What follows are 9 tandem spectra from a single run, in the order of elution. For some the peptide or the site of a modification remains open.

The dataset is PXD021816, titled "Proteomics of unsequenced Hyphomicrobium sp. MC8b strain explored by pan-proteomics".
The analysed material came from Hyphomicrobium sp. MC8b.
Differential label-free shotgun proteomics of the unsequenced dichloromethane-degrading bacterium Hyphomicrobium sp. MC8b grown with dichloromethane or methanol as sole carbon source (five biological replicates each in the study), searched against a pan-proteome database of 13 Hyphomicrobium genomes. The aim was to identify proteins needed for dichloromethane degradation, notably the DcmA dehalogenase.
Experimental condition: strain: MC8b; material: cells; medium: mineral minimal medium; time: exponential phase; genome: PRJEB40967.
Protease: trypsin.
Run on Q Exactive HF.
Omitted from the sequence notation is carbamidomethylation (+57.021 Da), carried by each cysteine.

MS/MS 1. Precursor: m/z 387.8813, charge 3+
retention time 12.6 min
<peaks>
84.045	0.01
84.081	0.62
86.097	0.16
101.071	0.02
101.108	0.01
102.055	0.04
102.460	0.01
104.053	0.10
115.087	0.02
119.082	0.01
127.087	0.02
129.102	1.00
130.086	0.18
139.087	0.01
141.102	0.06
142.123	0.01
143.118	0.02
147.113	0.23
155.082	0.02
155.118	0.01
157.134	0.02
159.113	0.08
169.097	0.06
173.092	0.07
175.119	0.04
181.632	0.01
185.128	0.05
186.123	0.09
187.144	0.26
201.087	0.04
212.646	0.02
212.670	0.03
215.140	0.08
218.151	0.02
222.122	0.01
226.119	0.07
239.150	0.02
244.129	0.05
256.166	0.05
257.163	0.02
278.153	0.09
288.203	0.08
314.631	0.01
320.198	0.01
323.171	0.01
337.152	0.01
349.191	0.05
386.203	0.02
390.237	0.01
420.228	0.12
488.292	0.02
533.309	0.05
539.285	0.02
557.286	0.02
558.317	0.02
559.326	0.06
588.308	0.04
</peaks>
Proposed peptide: GKAEDKLAAMK, probability 99%
Backbone bonds with an ion: 8 of 10; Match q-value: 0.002
Explained peaks:
<peaks>
84.045	0.01 [immonium E-H2O]
84.081	0.62 [immonium K-NH3]
86.097	0.16 [immonium L/I]
101.071	0.02 [n/a]
101.108	0.01 [immonium K]
102.055	0.04 [immonium E]
102.460	0.01 [n/a]
104.053	0.10 [immonium M]
115.087	0.02 [n/a]
119.082	0.01 [n/a]
127.087	0.02 [n/a]
129.102	1.00 [y1-H2O]
130.086	0.18 [y1-NH3]
139.087	0.01 [n/a]
141.102	0.06 [n/a]
142.123	0.01 [n/a]
143.118	0.02 [n/a]
147.113	0.23 [y1]
155.082	0.02 [n/a]
155.118	0.01 [n/a]
157.134	0.02 [n/a]
159.113	0.08 [n/a]
169.097	0.06 [b2-NH3]
173.092	0.07 [n/a]
175.119	0.04 [n/a]
181.632	0.01 [n/a]
185.128	0.05 [n/a]
186.123	0.09 [b2]
187.144	0.26 [n/a]
201.087	0.04 [n/a]
212.646	0.02 [n/a]
212.670	0.03 [n/a]
215.140	0.08 [n/a]
218.151	0.02 [n/a]
222.122	0.01 [n/a]
226.119	0.07 [n/a]
239.150	0.02 [b3-H2O]
244.129	0.05 [n/a]
256.166	0.05 [int(LAA)]
257.163	0.02 [b3]
278.153	0.09 [y2]
288.203	0.08 [n/a]
314.631	0.01 [n/a]
320.198	0.01 [n/a]
323.171	0.01 [n/a]
337.152	0.01 [n/a]
349.191	0.05 [y3]
386.203	0.02 [b4]
390.237	0.01 [n/a]
420.228	0.12 [y4]
488.292	0.02 [n/a]
533.309	0.05 [y5]
539.285	0.02 [n/a]
557.286	0.02 [n/a]
558.317	0.02 [n/a]
559.326	0.06 [n/a]
588.308	0.04 [n/a]
</peaks>

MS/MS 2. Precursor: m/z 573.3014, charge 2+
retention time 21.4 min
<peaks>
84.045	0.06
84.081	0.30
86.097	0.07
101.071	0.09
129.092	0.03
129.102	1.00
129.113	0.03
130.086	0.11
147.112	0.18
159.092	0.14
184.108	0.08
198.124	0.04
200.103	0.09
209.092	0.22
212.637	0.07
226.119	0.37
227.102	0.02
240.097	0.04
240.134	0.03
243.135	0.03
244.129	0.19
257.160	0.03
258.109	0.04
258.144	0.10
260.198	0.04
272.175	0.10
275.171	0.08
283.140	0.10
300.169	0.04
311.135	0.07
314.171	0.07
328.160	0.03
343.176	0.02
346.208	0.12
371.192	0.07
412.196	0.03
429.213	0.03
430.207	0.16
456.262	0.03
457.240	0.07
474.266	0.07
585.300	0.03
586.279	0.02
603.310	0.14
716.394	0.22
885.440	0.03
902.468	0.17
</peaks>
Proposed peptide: DKWIEQAQK, probability 99%
Backbone bonds with an ion: 7 of 8; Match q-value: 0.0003
Explained peaks:
<peaks>
84.045	0.06 [immonium E-H2O]
84.081	0.30 [immonium K-NH3]
86.097	0.07 [immonium L/I]
101.071	0.09 [immonium Q]
129.092	0.03 [n/a]
129.102	1.00 [y1-H2O]
129.113	0.03 [n/a]
130.086	0.11 [y1-NH3]
147.112	0.18 [y1]
159.092	0.14 [immonium W]
184.108	0.08 [n/a]
198.124	0.04 [n/a]
200.103	0.09 [int(QA)]
209.092	0.22 [n/a]
212.637	0.07 [n/a]
226.119	0.37 [b2-H2O]
227.102	0.02 [b2-NH3]
240.097	0.04 [int(EQ-H2O)]
240.134	0.03 [n/a]
243.135	0.03 [int(IE)]
244.129	0.19 [b2]
257.160	0.03 [y2-H2O]
258.109	0.04 [int(EQ)]
258.144	0.10 [y2-NH3]
260.198	0.04 [n/a]
272.175	0.10 [int(WI-CO)]
275.171	0.08 [y2]
283.140	0.10 [n/a]
300.169	0.04 [int(WI)]
311.135	0.07 [n/a]
314.171	0.07 [n/a]
328.160	0.03 [b5-NH3 2+]
343.176	0.02 [n/a]
346.208	0.12 [y3]
371.192	0.07 [int(IEQ)]
412.196	0.03 [b3-H2O]
429.213	0.03 [int(WIE)]
430.207	0.16 [b3]
456.262	0.03 [n/a]
457.240	0.07 [y4-NH3]
474.266	0.07 [y4]
585.300	0.03 [y5-H2O]
586.279	0.02 [y5-NH3]
603.310	0.14 [y5]
716.394	0.22 [y6]
885.440	0.03 [y7-NH3]
902.468	0.17 [y7]
</peaks>

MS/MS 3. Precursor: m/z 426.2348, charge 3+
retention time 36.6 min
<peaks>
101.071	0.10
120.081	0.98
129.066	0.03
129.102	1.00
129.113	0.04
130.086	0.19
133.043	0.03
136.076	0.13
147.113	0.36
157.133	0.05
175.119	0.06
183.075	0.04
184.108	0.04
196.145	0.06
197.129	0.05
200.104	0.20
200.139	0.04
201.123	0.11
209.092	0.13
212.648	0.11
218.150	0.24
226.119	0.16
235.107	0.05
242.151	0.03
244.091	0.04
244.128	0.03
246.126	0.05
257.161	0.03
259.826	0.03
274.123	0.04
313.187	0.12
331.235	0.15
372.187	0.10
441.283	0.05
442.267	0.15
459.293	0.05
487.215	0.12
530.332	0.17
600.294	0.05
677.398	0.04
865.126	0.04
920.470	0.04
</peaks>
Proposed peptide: LDKGADFAQLAK, probability 99%
Backbone bonds with an ion: 7 of 11; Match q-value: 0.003
Explained peaks:
<peaks>
101.071	0.10 [immonium Q]
120.081	0.98 [immonium F]
129.066	0.03 [int(GA)]
129.102	1.00 [y1-H2O]
129.113	0.04 [n/a]
130.086	0.19 [y1-NH3]
133.043	0.03 [n/a]
136.076	0.13 [n/a]
147.113	0.36 [y1]
157.133	0.05 [n/a]
175.119	0.06 [n/a]
183.075	0.04 [n/a]
184.108	0.04 [n/a]
196.145	0.06 [n/a]
197.129	0.05 [n/a]
200.104	0.20 [int(AQ)]
200.139	0.04 [y2-H2O]
201.123	0.11 [a2]
209.092	0.13 [n/a]
212.648	0.11 [n/a]
218.150	0.24 [y2]
226.119	0.16 [n/a]
235.107	0.05 [n/a]
242.151	0.03 [int(QL)]
244.091	0.04 [int(GAD)]
244.128	0.03 [int(DK)]
246.126	0.05 [n/a]
257.161	0.03 [int(KGA)]
259.826	0.03 [n/a]
274.123	0.04 [n/a]
313.187	0.12 [int(AQL)]
331.235	0.15 [y3]
372.187	0.10 [int(DKGA)]
441.283	0.05 [y4-H2O]
442.267	0.15 [y4-NH3]
459.293	0.05 [y4]
487.215	0.12 [n/a]
530.332	0.17 [y5]
600.294	0.05 [b6]
677.398	0.04 [y6]
865.126	0.04 [n/a]
920.470	0.04 [y9]
</peaks>

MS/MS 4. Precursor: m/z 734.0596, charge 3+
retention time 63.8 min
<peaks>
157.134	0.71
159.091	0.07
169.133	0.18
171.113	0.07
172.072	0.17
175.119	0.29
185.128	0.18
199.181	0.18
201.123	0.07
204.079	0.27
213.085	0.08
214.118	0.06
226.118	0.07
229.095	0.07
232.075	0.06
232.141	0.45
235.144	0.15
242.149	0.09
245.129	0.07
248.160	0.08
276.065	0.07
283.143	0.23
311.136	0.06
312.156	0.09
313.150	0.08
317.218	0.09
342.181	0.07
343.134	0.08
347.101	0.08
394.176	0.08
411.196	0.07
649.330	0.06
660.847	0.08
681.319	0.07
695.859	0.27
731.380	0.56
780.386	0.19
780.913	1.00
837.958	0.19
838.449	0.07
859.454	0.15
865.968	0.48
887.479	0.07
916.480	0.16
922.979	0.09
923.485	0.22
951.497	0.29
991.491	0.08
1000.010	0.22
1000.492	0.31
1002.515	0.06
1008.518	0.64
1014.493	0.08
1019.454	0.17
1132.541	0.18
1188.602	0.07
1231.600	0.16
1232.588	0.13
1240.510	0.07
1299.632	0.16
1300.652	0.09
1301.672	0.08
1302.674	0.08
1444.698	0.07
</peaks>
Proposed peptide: AINGNGIVAAAVLSGNRNFEGR, probability 90%
Backbone bonds with an ion: 9 of 21; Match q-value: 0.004
Explained peaks:
<peaks>
157.134	0.71 [a2]
159.091	0.07 [n/a]
169.133	0.18 [n/a]
171.113	0.07 [int(GI)]
172.072	0.17 [int(NG)]
175.119	0.29 [y1]
185.128	0.18 [b2]
199.181	0.18 [n/a]
201.123	0.07 [int(LS)]
204.079	0.27 [n/a]
213.085	0.08 [n/a]
214.118	0.06 [int(AAA)]
226.118	0.07 [n/a]
229.095	0.07 [int(GNG)]
232.075	0.06 [n/a]
232.141	0.45 [y2]
235.144	0.15 [n/a]
242.149	0.09 [int(VAA)]
245.129	0.07 [n/a]
248.160	0.08 [n/a]
276.065	0.07 [n/a]
283.143	0.23 [n/a]
311.136	0.06 [n/a]
312.156	0.09 [n/a]
313.150	0.08 [n/a]
317.218	0.09 [n/a]
342.181	0.07 [n/a]
343.134	0.08 [int(NGNG)]
347.101	0.08 [n/a]
394.176	0.08 [n/a]
411.196	0.07 [n/a]
649.330	0.06 [n/a]
660.847	0.08 [n/a]
681.319	0.07 [n/a]
695.859	0.27 [y13 2+]
731.380	0.56 [y14 2+]
780.386	0.19 [n/a]
780.913	1.00 [y15 2+]
837.958	0.19 [b18-H2O 2+]
838.449	0.07 [b18-NH3 2+]
859.454	0.15 [n/a]
865.968	0.48 [y17 2+]
887.479	0.07 [n/a]
916.480	0.16 [n/a]
922.979	0.09 [y18 2+]
923.485	0.22 [n/a]
951.497	0.29 [y19 2+]
991.491	0.08 [n/a]
1000.010	0.22 [y20-NH3 2+]
1000.492	0.31 [n/a]
1002.515	0.06 [n/a]
1008.518	0.64 [y20 2+]
1014.493	0.08 [n/a]
1019.454	0.17 [y9-NH3]
1132.541	0.18 [y10-NH3]
1188.602	0.07 [n/a]
1231.600	0.16 [y11-NH3]
1232.588	0.13 [n/a]
1240.510	0.07 [n/a]
1299.632	0.16 [n/a]
1300.652	0.09 [n/a]
1301.672	0.08 [y12-H2O]
1302.674	0.08 [y12-H2O M+1]
1444.698	0.07 [n/a]
</peaks>

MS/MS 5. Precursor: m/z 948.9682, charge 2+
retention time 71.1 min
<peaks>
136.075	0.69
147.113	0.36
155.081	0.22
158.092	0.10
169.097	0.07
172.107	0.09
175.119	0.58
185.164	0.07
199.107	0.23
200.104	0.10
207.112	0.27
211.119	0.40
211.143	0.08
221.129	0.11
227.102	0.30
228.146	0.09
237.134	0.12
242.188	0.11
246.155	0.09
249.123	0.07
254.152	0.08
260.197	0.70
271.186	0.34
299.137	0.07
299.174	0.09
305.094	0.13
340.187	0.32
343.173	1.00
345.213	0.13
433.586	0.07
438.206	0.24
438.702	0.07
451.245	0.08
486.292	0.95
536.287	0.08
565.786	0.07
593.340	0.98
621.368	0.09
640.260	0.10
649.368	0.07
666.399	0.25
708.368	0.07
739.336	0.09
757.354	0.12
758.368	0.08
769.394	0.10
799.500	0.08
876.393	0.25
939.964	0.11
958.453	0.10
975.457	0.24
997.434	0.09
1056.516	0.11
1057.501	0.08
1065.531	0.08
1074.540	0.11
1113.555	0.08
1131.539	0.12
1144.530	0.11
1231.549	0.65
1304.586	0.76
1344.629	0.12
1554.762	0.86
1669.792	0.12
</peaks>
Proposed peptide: ARDPLISFCEDYAALR, probability 50% or ARDPLLSFCEDYAALR, probability 50%
The sequence fits with Ile and with Leu.
Explained peaks for the first candidate:
<peaks>
136.075	0.69 [immonium Y]
147.113	0.36 [n/a]
155.081	0.22 [n/a]
158.092	0.10 [y1-NH3]
169.097	0.07 [n/a]
172.107	0.09 [n/a]
175.119	0.58 [y1]
185.164	0.07 [n/a]
199.107	0.23 [n/a]
200.104	0.10 [n/a]
207.112	0.27 [n/a]
211.119	0.40 [b2-NH3]
211.143	0.08 [int(PL)]
221.129	0.11 [n/a]
227.102	0.30 [n/a]
228.146	0.09 [b2]
237.134	0.12 [n/a]
242.188	0.11 [n/a]
246.155	0.09 [n/a]
249.123	0.07 [n/a]
254.152	0.08 [n/a]
260.197	0.70 [n/a]
271.186	0.34 [n/a]
299.137	0.07 [n/a]
299.174	0.09 [n/a]
305.094	0.13 [n/a]
340.187	0.32 [n/a]
343.173	1.00 [b3]
345.213	0.13 [n/a]
433.586	0.07 [n/a]
438.206	0.24 [n/a]
438.702	0.07 [n/a]
451.245	0.08 [n/a]
486.292	0.95 [n/a]
536.287	0.08 [b5-NH3]
565.786	0.07 [n/a]
593.340	0.98 [y5]
621.368	0.09 [n/a]
640.260	0.10 [n/a]
649.368	0.07 [b6-NH3]
666.399	0.25 [b6]
708.368	0.07 [y6]
739.336	0.09 [n/a]
757.354	0.12 [n/a]
758.368	0.08 [n/a]
769.394	0.10 [n/a]
799.500	0.08 [n/a]
876.393	0.25 [n/a]
939.964	0.11 [prec-H2O 2+]
958.453	0.10 [n/a]
975.457	0.24 [n/a]
997.434	0.09 [y8]
1056.516	0.11 [n/a]
1057.501	0.08 [n/a]
1065.531	0.08 [n/a]
1074.540	0.11 [n/a]
1113.555	0.08 [n/a]
1131.539	0.12 [n/a]
1144.530	0.11 [n/a]
1231.549	0.65 [y10]
1304.586	0.76 [b11]
1344.629	0.12 [y11]
1554.762	0.86 [y13]
1669.792	0.12 [y14]
</peaks>

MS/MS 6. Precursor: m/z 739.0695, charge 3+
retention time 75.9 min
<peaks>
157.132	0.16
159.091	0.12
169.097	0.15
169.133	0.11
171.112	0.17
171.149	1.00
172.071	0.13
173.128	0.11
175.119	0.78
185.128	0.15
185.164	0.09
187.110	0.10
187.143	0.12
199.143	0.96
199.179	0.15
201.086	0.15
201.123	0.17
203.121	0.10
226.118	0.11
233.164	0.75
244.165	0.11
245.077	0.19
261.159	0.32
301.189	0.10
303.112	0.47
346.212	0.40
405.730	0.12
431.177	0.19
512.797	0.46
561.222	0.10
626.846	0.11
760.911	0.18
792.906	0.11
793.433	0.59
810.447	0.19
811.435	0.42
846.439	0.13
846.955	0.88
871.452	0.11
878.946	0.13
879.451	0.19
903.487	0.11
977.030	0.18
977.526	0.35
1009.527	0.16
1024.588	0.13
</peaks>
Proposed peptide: VVFIATANM[+15.9949]LDTIPGPLRDR, probability 90%
Backbone bonds with an ion: 8 of 19; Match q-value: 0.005
Explained peaks:
<peaks>
157.132	0.16 [int(IA-CO)]
159.091	0.12 [n/a]
169.097	0.15 [n/a]
169.133	0.11 [n/a]
171.112	0.17 [n/a]
171.149	1.00 [a2]
172.071	0.13 [n/a]
173.128	0.11 [n/a]
175.119	0.78 [y1]
185.128	0.15 [int(IA)]
185.164	0.09 [n/a]
187.110	0.10 [n/a]
187.143	0.12 [n/a]
199.143	0.96 [b2]
199.179	0.15 [n/a]
201.086	0.15 [n/a]
201.123	0.17 [n/a]
203.121	0.10 [n/a]
226.118	0.11 [n/a]
233.164	0.75 [int(FI-CO)]
244.165	0.11 [n/a]
245.077	0.19 [n/a]
261.159	0.32 [int(FI)]
301.189	0.10 [n/a]
303.112	0.47 [n/a]
346.212	0.40 [b3]
405.730	0.12 [y7 2+]
431.177	0.19 [n/a]
512.797	0.46 [y9 2+]
561.222	0.10 [n/a]
626.846	0.11 [y11 2+]
760.911	0.18 [y14-CH4SO 2+]
792.906	0.11 [y14 2+]
793.433	0.59 [y7-NH3]
810.447	0.19 [y7]
811.435	0.42 [n/a]
846.439	0.13 [n/a]
846.955	0.88 [y16-CH4SO 2+]
871.452	0.11 [n/a]
878.946	0.13 [y16 2+]
879.451	0.19 [y16 2+ M+1]
903.487	0.11 [n/a]
977.030	0.18 [n/a]
977.526	0.35 [n/a]
1009.527	0.16 [n/a]
1024.588	0.13 [y9]
</peaks>

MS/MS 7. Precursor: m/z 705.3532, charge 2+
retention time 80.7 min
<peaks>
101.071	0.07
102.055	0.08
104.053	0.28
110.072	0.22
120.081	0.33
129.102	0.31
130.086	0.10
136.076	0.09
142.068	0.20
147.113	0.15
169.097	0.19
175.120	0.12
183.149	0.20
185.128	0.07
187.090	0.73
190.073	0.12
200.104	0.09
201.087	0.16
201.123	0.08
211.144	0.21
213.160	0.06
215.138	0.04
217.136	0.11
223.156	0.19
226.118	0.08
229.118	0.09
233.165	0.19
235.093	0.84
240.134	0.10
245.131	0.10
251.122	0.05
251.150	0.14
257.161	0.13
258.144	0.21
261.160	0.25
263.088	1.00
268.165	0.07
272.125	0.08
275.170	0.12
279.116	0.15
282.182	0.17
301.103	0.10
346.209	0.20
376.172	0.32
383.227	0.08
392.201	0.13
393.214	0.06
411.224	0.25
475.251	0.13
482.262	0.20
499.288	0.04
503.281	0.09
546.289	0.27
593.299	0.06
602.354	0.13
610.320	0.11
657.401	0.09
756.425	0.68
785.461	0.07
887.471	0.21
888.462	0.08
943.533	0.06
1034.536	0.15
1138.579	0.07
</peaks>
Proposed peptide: MMIFMPLAEAQK, probability 99%
Backbone bonds with an ion: 9 of 11; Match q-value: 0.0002
Explained peaks:
<peaks>
101.071	0.07 [immonium Q]
102.055	0.08 [immonium E]
104.053	0.28 [immonium M]
110.072	0.22 [n/a]
120.081	0.33 [immonium F]
129.102	0.31 [y1-H2O]
130.086	0.10 [y1-NH3]
136.076	0.09 [n/a]
142.068	0.20 [n/a]
147.113	0.15 [y1]
169.097	0.19 [n/a]
175.120	0.12 [n/a]
183.149	0.20 [int(PL-CO)]
185.128	0.07 [int(LA)]
187.090	0.73 [n/a]
190.073	0.12 [n/a]
200.104	0.09 [int(AQ)]
201.087	0.16 [int(AE)]
201.123	0.08 [n/a]
211.144	0.21 [int(PL)]
213.160	0.06 [n/a]
215.138	0.04 [n/a]
217.136	0.11 [int(MI-CO)]
223.156	0.19 [n/a]
226.118	0.08 [n/a]
229.118	0.09 [n/a]
233.165	0.19 [int(IF-CO)]
235.093	0.84 [a2]
240.134	0.10 [n/a]
245.131	0.10 [int(MI)]
251.122	0.05 [int(FM-CO)]
251.150	0.14 [n/a]
257.161	0.13 [y2-H2O]
258.144	0.21 [y2-NH3]
261.160	0.25 [int(IF)]
263.088	1.00 [b2]
268.165	0.07 [n/a]
272.125	0.08 [int(AEA)]
275.170	0.12 [y2]
279.116	0.15 [int(FM)]
282.182	0.17 [int(PLA)]
301.103	0.10 [n/a]
346.209	0.20 [y3]
376.172	0.32 [b3]
383.227	0.08 [n/a]
392.201	0.13 [int(MIF)]
393.214	0.06 [n/a]
411.224	0.25 [int(PLAE)]
475.251	0.13 [y4]
482.262	0.20 [int(PLAEA)]
499.288	0.04 [n/a]
503.281	0.09 [n/a]
546.289	0.27 [y5]
593.299	0.06 [n/a]
602.354	0.13 [n/a]
610.320	0.11 [int(PLAEAQ)]
657.401	0.09 [n/a]
756.425	0.68 [y7]
785.461	0.07 [n/a]
887.471	0.21 [y8]
888.462	0.08 [n/a]
943.533	0.06 [n/a]
1034.536	0.15 [y9]
1138.579	0.07 [n/a]
</peaks>

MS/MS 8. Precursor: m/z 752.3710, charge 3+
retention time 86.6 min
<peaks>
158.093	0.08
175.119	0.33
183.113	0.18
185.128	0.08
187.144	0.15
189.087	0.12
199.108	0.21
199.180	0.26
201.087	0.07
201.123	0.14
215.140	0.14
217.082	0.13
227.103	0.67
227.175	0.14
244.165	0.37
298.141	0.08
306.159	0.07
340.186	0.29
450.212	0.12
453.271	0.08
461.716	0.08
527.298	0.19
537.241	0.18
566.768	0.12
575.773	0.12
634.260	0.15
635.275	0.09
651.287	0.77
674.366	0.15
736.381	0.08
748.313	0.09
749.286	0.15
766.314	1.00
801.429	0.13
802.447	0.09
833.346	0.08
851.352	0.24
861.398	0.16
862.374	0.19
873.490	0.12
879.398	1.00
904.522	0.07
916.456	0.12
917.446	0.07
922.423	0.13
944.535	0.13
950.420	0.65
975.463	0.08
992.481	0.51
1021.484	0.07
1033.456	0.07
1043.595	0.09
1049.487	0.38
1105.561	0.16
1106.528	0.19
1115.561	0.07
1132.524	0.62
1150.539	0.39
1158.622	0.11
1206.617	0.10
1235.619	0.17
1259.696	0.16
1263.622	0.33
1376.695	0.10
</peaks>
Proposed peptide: DTDFRDTVVTLLLDNSGSMR, probability 99%
Backbone bonds with an ion: 14 of 19; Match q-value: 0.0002
Explained peaks:
<peaks>
158.093	0.08 [y1-NH3]
175.119	0.33 [y1]
183.113	0.18 [int(TV-H2O)]
185.128	0.08 [n/a]
187.144	0.15 [int(TL-CO)]
189.087	0.12 [a2]
199.108	0.21 [n/a]
199.180	0.26 [int(LL-CO)]
201.087	0.07 [n/a]
201.123	0.14 [int(TV)]
215.140	0.14 [int(TL)]
217.082	0.13 [b2]
227.103	0.67 [n/a]
227.175	0.14 [int(LL)]
244.165	0.37 [n/a]
298.141	0.08 [n/a]
306.159	0.07 [y2]
340.186	0.29 [n/a]
450.212	0.12 [y4]
453.271	0.08 [n/a]
461.716	0.08 [n/a]
527.298	0.19 [n/a]
537.241	0.18 [y5]
566.768	0.12 [b10-H2O 2+]
575.773	0.12 [b10 2+]
634.260	0.15 [y6-NH3]
635.275	0.09 [b5]
651.287	0.77 [y6]
674.366	0.15 [n/a]
736.381	0.08 [n/a]
748.313	0.09 [n/a]
749.286	0.15 [y7-NH3]
766.314	1.00 [y7]
801.429	0.13 [n/a]
802.447	0.09 [n/a]
833.346	0.08 [b7-H2O]
851.352	0.24 [b7]
861.398	0.16 [n/a]
862.374	0.19 [y8-NH3]
873.490	0.12 [n/a]
879.398	1.00 [y8]
904.522	0.07 [n/a]
916.456	0.12 [n/a]
917.446	0.07 [n/a]
922.423	0.13 [a8]
944.535	0.13 [n/a]
950.420	0.65 [b8]
975.463	0.08 [n/a]
992.481	0.51 [y9]
1021.484	0.07 [n/a]
1033.456	0.07 [n/a]
1043.595	0.09 [n/a]
1049.487	0.38 [b9]
1105.561	0.16 [y10]
1106.528	0.19 [n/a]
1115.561	0.07 [n/a]
1132.524	0.62 [b10-H2O]
1150.539	0.39 [b10]
1158.622	0.11 [n/a]
1206.617	0.10 [y11]
1235.619	0.17 [a11]
1259.696	0.16 [n/a]
1263.622	0.33 [b11]
1376.695	0.10 [b12]
</peaks>

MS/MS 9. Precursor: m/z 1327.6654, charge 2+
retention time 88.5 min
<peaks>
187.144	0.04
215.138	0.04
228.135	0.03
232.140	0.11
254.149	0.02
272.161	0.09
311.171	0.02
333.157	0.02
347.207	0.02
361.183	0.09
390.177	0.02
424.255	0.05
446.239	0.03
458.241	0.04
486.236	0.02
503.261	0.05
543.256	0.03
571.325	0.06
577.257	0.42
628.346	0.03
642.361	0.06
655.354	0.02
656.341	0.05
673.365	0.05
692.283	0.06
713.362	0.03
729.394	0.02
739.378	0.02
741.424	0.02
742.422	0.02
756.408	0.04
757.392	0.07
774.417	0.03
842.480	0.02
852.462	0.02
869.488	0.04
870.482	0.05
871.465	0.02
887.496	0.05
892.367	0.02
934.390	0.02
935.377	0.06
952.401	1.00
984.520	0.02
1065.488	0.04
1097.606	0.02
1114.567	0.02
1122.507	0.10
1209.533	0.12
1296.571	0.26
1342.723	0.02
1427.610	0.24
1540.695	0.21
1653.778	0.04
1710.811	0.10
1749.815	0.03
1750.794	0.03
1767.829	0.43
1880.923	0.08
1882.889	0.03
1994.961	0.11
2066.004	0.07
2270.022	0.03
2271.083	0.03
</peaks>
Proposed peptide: TLGLGFANIGGLLMSEGIP[+15.9949]YDSAEGR, probability 95% or TLGLGFANIGGLLM[+15.9949]SEGIPYDSAEGR, probability 5%
The site of the modification is ambiguous.
Backbone bonds with an ion: 14 of 25
Explained peaks for the first candidate:
<peaks>
187.144	0.04 [a2]
215.138	0.04 [b2]
228.135	0.03 [int(NI)]
232.140	0.11 [y2]
254.149	0.02 [b3-H2O]
272.161	0.09 [b3]
311.171	0.02 [n/a]
333.157	0.02 [int(FAN)]
347.207	0.02 [n/a]
361.183	0.09 [y3]
390.177	0.02 [int(GFAN)]
424.255	0.05 [b5-H2O]
446.239	0.03 [int(FANI)]
458.241	0.04 [n/a]
486.236	0.02 [n/a]
503.261	0.05 [n/a]
543.256	0.03 [n/a]
571.325	0.06 [b6-H2O]
577.257	0.42 [n/a]
628.346	0.03 [n/a]
642.361	0.06 [b7-H2O]
655.354	0.02 [n/a]
656.341	0.05 [n/a]
673.365	0.05 [n/a]
692.283	0.06 [n/a]
713.362	0.03 [n/a]
729.394	0.02 [n/a]
739.378	0.02 [n/a]
741.424	0.02 [n/a]
742.422	0.02 [n/a]
756.408	0.04 [b8-H2O]
757.392	0.07 [b8-NH3]
774.417	0.03 [b8]
842.480	0.02 [n/a]
852.462	0.02 [n/a]
869.488	0.04 [b9-H2O]
870.482	0.05 [b9-NH3]
871.465	0.02 [n/a]
887.496	0.05 [b9]
892.367	0.02 [y8-H2O]
934.390	0.02 [n/a]
935.377	0.06 [n/a]
952.401	1.00 [n/a]
984.520	0.02 [b11-NH3]
1065.488	0.04 [n/a]
1097.606	0.02 [b12-NH3]
1114.567	0.02 [n/a]
1122.507	0.10 [n/a]
1209.533	0.12 [y11]
1296.571	0.26 [y12]
1342.723	0.02 [n/a]
1427.610	0.24 [y13]
1540.695	0.21 [y14]
1653.778	0.04 [y15]
1710.811	0.10 [y16]
1749.815	0.03 [y17-H2O]
1750.794	0.03 [y17-NH3]
1767.829	0.43 [y17]
1880.923	0.08 [y18]
1882.889	0.03 [n/a]
1994.961	0.11 [y19]
2066.004	0.07 [y20]
2270.022	0.03 [n/a]
2271.083	0.03 [n/a]
</peaks>